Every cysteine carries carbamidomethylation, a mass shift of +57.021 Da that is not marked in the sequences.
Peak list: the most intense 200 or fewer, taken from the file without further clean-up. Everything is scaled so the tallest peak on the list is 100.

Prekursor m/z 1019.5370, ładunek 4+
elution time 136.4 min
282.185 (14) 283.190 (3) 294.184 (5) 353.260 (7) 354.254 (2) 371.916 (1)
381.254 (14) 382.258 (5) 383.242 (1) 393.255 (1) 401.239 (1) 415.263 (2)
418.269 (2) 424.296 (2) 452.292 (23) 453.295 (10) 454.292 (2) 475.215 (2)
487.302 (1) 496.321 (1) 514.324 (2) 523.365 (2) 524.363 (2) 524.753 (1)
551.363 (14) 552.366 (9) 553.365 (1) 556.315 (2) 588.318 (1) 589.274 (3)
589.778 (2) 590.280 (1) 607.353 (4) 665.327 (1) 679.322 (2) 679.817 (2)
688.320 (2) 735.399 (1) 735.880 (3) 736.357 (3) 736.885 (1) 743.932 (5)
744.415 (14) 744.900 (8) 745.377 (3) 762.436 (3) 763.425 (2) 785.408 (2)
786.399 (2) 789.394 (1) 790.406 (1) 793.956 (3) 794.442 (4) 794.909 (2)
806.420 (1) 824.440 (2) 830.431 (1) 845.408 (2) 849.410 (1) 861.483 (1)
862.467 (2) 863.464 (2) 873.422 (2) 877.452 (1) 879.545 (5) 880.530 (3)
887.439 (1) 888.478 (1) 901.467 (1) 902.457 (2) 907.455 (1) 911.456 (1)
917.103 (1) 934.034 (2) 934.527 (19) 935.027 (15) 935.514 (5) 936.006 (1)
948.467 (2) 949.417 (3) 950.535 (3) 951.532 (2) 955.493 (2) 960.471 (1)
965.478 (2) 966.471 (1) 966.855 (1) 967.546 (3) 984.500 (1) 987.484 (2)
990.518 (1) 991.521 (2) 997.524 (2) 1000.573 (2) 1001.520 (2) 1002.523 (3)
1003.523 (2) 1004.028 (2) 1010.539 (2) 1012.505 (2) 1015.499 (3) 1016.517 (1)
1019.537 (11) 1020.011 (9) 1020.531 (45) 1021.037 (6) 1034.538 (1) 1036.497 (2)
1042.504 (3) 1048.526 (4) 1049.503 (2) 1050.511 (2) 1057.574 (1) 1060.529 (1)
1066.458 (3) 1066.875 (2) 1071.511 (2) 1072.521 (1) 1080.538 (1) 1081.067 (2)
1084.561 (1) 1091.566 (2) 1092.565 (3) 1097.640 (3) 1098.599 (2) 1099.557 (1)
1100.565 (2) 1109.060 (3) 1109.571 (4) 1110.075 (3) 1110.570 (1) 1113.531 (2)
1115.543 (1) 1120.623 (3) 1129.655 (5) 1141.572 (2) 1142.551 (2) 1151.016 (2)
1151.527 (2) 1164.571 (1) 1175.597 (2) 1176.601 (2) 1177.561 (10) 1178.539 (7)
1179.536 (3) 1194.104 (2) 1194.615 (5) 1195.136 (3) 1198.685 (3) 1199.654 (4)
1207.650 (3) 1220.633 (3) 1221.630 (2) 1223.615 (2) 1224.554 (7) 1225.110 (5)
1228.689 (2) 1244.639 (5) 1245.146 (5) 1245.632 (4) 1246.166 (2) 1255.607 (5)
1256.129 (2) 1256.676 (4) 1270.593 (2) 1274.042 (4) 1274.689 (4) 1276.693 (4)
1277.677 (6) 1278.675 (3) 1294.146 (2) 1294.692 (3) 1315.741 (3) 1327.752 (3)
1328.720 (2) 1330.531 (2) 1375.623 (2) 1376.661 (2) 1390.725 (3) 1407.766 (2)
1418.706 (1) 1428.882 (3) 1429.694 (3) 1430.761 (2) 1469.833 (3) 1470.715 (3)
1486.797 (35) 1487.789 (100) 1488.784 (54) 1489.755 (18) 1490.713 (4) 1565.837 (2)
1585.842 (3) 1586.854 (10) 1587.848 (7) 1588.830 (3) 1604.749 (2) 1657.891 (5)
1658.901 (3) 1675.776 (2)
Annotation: 294.184 = y2 | 393.255 = y3 | 556.315 = y4 | 879.545 = y7 | 1097.640 = y9 | 1198.685 = y10 | 1327.752 = y11 | 1565.837 = y13 | 1080.538 = y19^2+ | 1109.060 = y20^2+ | 1194.104 = y22^2+ | 1244.639 = y23^2+ | 966.855 = y27^3+ | 949.417 = b8 | 475.215 = b8^2+ | 524.753 = b9^2+ | 589.274 = b10^2+ | 1375.623 = b12 | 688.320 = b12^2+ | 873.422 = b16^2+ | 1255.607 = b24^2+ | 1042.504 = b29^3+ | 1100.565 = y20-NH3^2+ | 1113.531 = b10-CH4SO | 679.322 = b12-H2O^2+ | 1470.715 = b13-H2O | 736.357 = b13-NH3^2+ | 1003.523 = precursor-CH4SO^4+ | 589.778 = b10^2+ 13C | 590.280 = b10^2+ 13C2 | 1109.571 = y20^2+ 13C | 1110.075 = y20^2+ 13C2 | 1110.570 = y20^2+ 13C3 | 1194.615 = y22^2+ 13C | 1245.146 = y23^2+ 13C
Possible sequences:
1) VM[Oxidation]DRPGNYVEPTIVTGLGHDASIAHTETFAPILYVFK 85%
Modifications: oxidation on M2 | Monoisotopic mass: 4074.0561 Da | Backbone bonds with an ion: 18 of 36 | Precursor neutral mass: 4074.119 Da

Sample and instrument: Sample from Homo sapiens. Sample details: strain: HK-2; material: cells. Protease for the digest: trypsin. Which instrument and fragmentation? Q Exactive and HCD.